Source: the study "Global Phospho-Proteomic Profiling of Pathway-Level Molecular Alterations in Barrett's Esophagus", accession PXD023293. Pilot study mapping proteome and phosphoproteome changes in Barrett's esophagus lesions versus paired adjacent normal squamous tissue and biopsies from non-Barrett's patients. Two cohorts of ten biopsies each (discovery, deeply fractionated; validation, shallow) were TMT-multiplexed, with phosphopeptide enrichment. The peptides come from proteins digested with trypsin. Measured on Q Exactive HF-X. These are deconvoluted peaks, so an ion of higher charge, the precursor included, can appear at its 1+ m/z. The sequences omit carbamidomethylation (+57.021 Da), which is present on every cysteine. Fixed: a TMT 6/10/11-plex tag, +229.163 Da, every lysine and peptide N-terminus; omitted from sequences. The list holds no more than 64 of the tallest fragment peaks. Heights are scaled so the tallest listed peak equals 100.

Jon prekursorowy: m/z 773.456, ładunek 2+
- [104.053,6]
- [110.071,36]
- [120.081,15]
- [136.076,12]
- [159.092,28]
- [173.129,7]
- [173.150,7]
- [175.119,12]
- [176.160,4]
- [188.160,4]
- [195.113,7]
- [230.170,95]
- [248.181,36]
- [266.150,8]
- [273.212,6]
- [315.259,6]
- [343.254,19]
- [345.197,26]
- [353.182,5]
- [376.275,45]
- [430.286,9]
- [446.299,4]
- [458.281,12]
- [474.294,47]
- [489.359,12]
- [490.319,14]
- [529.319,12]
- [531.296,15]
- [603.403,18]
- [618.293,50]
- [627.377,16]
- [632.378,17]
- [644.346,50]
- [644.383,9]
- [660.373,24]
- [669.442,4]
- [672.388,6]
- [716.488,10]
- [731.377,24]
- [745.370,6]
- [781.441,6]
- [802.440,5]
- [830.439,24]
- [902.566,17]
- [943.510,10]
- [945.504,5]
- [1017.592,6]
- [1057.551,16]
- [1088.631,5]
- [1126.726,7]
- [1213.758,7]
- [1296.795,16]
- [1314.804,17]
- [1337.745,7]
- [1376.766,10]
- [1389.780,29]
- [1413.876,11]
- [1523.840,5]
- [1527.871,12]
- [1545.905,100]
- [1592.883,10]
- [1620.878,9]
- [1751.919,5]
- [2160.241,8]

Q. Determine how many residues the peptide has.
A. Its length is 9 residues.

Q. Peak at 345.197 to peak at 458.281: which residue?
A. They sit 113.084 apart, and that matches leucine or isoleucine (L/I) (residue mass 113.084).

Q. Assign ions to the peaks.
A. {"1545.905": "precursor", "230.170": "whole tag", "644.346": "b4", "376.275": "y1", "159.092": "immonium W", "345.197": "b1", "603.403": "y3", "902.566": "y5", "1057.551": "b7", "529.319": "b3", "458.281": "b2", "489.359": "y2", "716.488": "y4", "943.510": "b6", "430.286": "a2", "1017.592": "y6", "1088.631": "y7"}

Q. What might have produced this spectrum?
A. DLADWLNIK, confident, 99%

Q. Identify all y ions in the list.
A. y1, y2, y3, y4, y5, y6 and y7.

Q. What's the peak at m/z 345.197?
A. The signal at m/z 345.197 corresponds to b1, namely the first residue (D), charge 1+.

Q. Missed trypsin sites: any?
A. No site was missed.

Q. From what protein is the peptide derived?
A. Activating signal cointegrator 1 complex subunit 3 (ASCC3, Q8N3C0), residues 1498 to 1506.